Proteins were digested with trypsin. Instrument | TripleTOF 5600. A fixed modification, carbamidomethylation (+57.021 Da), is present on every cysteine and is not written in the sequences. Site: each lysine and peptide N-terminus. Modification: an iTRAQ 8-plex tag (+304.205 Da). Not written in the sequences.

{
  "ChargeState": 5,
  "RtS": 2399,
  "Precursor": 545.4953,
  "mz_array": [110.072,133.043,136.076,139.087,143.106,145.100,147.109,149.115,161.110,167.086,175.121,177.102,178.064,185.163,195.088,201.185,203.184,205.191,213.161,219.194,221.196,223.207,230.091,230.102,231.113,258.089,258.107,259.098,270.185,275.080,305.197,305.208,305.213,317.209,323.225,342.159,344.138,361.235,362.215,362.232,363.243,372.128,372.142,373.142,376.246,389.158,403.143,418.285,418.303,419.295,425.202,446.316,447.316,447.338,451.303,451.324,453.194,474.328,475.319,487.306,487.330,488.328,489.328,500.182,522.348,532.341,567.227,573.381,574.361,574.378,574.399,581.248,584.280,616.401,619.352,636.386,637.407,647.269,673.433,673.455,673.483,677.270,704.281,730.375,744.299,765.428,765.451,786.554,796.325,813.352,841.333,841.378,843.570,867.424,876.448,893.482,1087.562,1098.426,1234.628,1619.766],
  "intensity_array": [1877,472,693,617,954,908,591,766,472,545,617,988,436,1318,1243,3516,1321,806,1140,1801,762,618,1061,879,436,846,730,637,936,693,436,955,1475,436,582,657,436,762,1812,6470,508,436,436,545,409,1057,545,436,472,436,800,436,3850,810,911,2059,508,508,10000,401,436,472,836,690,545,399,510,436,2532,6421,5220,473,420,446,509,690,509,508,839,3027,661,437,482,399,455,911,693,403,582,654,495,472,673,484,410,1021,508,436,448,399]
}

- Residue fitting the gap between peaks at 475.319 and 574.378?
  The difference is 99.059, which corresponds to valine (V), residue mass 99.068.

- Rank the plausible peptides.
  GLVVLGFPCNQFGHQENAK
Estimated confidence: 0.99

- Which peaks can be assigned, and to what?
  Imm-H (110.072); Imm-C(cam) (133.043); cleaved tag (305.213); b1 (362.232); a2 (447.316); y1 (451.324); b2 (475.319); y2 (522.348); b3 (574.378); y3 (636.386); b4 (673.455); internal PCNQFG (704.281); y10-NH3 2+ (730.375); y4 (765.451); b5 (786.554); b6 (843.570); y12 2+ (867.424); y5 (893.482); y7 (1087.562); y8 (1234.628); y11-NH3 (1619.766)

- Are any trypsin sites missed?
  No site was missed.